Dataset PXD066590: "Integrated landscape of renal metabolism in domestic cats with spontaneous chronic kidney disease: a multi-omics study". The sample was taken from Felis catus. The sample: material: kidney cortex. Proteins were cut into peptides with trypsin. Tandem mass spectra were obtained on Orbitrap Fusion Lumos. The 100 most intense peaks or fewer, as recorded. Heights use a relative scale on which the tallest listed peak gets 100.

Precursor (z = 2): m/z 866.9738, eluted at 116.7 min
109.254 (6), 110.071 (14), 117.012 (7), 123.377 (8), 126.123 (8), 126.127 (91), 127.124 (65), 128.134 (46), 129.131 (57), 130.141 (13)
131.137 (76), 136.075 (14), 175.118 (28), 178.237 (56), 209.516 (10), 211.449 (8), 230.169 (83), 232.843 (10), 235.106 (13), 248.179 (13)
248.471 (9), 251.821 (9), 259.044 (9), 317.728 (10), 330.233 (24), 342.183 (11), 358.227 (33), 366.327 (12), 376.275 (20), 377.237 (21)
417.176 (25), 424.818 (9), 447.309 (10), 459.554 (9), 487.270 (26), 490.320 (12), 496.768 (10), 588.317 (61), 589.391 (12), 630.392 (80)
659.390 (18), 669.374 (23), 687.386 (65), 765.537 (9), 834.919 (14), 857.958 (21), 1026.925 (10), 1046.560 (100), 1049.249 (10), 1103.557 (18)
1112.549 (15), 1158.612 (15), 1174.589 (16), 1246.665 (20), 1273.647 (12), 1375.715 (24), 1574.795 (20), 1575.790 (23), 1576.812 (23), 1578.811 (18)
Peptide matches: {"[TMT6plex]-QETVPFGDAVLATR": "confident, 99%"}
Mods: a TMT 6/10/11-plex tag on the N-terminus
Molecular formula: C74[13C]4H126N19[15N]O24
Theoretical neutral mass: 1731.9358 Da
Precursor error: -1.6 ppm
Observed mass: 1731.933 Da
Order taken from the database: P5-D8, L11-T13
Fragment assignments: 126.123 reporter | 126.127 reporter | 127.124 reporter | 128.134 reporter | 129.131 reporter | 130.141 reporter | 131.137 reporter | 175.118 y1 | 230.169 tag ion | 330.233 a1 | 358.227 b1 | 417.176 internal-PFGD | 487.270 b2 | 588.317 b3 | 630.392 y6 | 659.390 a4 | 669.374 b4-H2O | 687.386 b4 | 1046.560 y10 | 1103.557 b8 | 1174.589 b9 | 1246.665 y12 | 1273.647 b10 | 1375.715 y13